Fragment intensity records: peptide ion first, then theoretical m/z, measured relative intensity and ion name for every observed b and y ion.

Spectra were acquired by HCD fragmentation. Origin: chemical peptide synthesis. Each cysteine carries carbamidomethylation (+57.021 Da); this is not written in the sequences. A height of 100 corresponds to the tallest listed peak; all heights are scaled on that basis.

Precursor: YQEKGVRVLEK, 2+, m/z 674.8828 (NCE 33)
    147.113   29 "y1"
    276.155   17 "y2"
    292.129   92 "b2"
    389.239   10 "y3"
    421.172   22 "b3"
    431.233   5 "b7++"
    464.801   10 "y8++"
    480.767   2 "b8++"
    488.308   7 "y4"
    529.322   27 "y9++"
    537.309   9 "b9++"
    549.267   3 "b4"
    593.351   31 "y10++"
    601.830   30 "b10++"
    606.288   4 "b5"
    644.409   14 "y5"
    705.357   4 "b6"
    743.477   11 "y6"
    800.499   93 "y7"
    861.458   7 "b7"
    928.594   57 "y8"
    960.526   5 "b8"
    1057.636   100 "y9"
    1073.610   13 "b9"
    1185.695   6 "y10"
    1202.653   15 "b10"

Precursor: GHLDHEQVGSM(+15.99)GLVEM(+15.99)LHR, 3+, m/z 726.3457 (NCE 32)
    175.119   68 "y1"
    195.088   55 "b2"
    308.172   17 "b3"
    312.178   17 "y2"
    351.174   13 "y5++"
    409.183   72 "b7++"
    425.262   14 "y3"
    458.717   19 "b8++"
    487.228   14 "b9++"
    530.744   22 "b10++"
    560.258   19 "b5"
    572.297   22 "y4"
    604.262   16 "b11++"
    632.772   59 "b12++"
    689.300   51 "b6"
    701.340   65 "y5"
    800.408   100 "y6"
    817.359   41 "b7"
    877.919   20 "y15++"
    916.427   57 "b8"
    933.430   17 "b17++"
    935.433   16 "y16++"
    973.449   17 "b9"
    1060.504   19 "y18++"
    1207.516   16 "b11"
    1261.603   13 "y11"

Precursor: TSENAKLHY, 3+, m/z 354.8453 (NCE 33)
    182.081   28 "y1"
    189.087   100 "b2"
    280.663   2 "y4++"
    316.182   6 "y5++"
    319.140   94 "y2"
    373.203   11 "y6++"
    432.224   28 "y3"
    437.725   4 "y7++"
    481.241   8 "y8++"
    560.319   21 "y4"
    631.356   22 "y5"
    745.399   17 "y6"

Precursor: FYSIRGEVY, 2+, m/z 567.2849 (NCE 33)
    182.081   23 "y1"
    281.150   5 "y2"
    311.139   8 "b2"
    398.171   2 "b3"
    623.315   5 "y5"
    667.356   3 "b5"
    724.378   2 "b6"
    736.399   8 "y6"
    823.431   100 "y7"
    853.420   32 "b7"
    952.489   11 "b8"
    986.494   21 "y8"

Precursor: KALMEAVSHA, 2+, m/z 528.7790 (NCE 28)
    200.139   24 "b2"
    227.114   56 "y2"
    313.223   30 "b3"
    314.146   48 "y3"
    413.214   19 "y4"
    444.264   9 "b4"
    484.251   100 "y5"
    573.307   13 "b5"
    613.294   48 "y6"
    743.412   26 "b7"
    744.334   48 "y7"
    830.444   56 "b8"
    857.419   96 "y8"
    928.456   85 "y9"

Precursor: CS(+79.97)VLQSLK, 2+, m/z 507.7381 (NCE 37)
    147.113   80 "y1"
    260.197   24 "y2"
    328.036   11 "b2"
    347.229   65 "y3"
    427.105   6 "b3"
    475.287   43 "y4"
    540.189   5 "b4"
    588.372   100 "y5"
    687.440   14 "y6"
    854.438   3 "y7"

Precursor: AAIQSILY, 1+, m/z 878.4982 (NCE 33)
    143.081   10 "b2"
    182.081   4 "y1"
    256.166   88 "b3"
    295.165   27 "y2"
    384.224   47 "b4"
    471.256   100 "b5"
    495.281   22 "y4"
    584.340   35 "b6"
    623.340   4 "y5"
    697.424   6 "b7"

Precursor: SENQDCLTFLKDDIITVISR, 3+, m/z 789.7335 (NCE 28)
    175.119   12 "y1"
    217.082   64 "b2"
    262.151   13 "y2"
    331.125   11 "b3"
    375.235   25 "y3"
    459.183   9 "b4"
    474.303   24 "y4"
    574.210   7 "b5"
    575.351   82 "y5"
    580.338   29 "y10++"
    636.880   18 "y11++"
    688.435   71 "y6"
    710.414   31 "y12++"
    734.241   2 "b6"
    760.938   44 "y13++"
    801.519   16 "y7"
    817.480   18 "y14++"
    897.495   45 "y15++"
    916.546   16 "y8"
    955.009   96 "y16++"
    1019.038   41 "y17++"
    1031.573   31 "y9"
    1076.059   100 "y18++"
    1159.668   15 "y10"
    1272.752   7 "y11"